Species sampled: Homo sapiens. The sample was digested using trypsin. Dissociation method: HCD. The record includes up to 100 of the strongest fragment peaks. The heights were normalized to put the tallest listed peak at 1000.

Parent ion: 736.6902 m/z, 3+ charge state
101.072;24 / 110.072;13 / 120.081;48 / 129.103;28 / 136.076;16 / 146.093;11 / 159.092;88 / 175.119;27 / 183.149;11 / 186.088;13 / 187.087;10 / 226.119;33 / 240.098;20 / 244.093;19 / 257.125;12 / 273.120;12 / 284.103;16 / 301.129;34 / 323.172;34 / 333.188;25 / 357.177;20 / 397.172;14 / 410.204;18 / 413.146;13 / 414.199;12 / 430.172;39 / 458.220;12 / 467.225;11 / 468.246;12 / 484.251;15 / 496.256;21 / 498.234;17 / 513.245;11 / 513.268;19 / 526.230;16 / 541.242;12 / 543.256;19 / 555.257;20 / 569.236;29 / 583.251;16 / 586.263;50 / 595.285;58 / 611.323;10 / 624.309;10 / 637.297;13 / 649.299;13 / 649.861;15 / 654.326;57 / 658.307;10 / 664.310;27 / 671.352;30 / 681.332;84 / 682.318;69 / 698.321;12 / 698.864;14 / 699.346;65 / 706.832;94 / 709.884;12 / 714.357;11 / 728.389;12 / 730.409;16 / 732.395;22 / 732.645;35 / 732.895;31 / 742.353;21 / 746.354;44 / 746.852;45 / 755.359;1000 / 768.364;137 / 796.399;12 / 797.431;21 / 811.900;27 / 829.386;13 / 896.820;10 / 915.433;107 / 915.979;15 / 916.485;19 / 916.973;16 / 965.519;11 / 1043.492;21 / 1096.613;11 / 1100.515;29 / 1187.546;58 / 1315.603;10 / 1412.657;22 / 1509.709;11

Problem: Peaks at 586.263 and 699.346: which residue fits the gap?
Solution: Spacing 113.083 -> leucine or isoleucine (L/I), residue mass 113.084.

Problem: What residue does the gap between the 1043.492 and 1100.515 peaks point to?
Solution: That is a gap of 57.023, so it matches glycine (G) (residue mass 57.021).

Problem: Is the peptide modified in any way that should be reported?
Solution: No.

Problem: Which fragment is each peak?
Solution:
y14++: 755.359
y7: 768.364
y8: 915.433
y13++: 706.832
W immonium: 159.092
y6: 681.332
b6-NH3: 682.318
b6: 699.346
y11: 1187.546
PPQSGQ internal: 595.285
b5: 586.263
F immonium: 120.081
y14-NH3++: 746.852
y14-H2O++: 746.354
WNE internal: 430.172
WN internal: 301.129
PPQ internal: 323.172
PQ internal: 226.119
a6: 671.352
b5-NH3: 569.236
y10: 1100.515
a2: 129.103
y1: 175.119
y15++: 811.900
y6-NH3: 664.310
y3: 333.188
Q immonium: 101.072
y13: 1412.657
y4: 496.256
y9: 1043.492
NEL internal: 357.177
WNEL internal: 543.256
NE internal: 244.093
PPQS internal: 410.204
PQSGQ internal: 498.234
Y immonium: 136.076
GQ internal: 186.088
y12-H2O++: 649.299
y8++: 458.220
b7: 796.399
y13-NH3++: 698.321
QSG internal: 273.120
y14: 1509.709
y9-H2O++: 513.245
PPQSG internal: 467.225
y12++: 658.307
y12: 1315.603
y5: 624.309

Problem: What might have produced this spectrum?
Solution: GVWNELPPQSGQFSGQYGTR
Confidence: very strong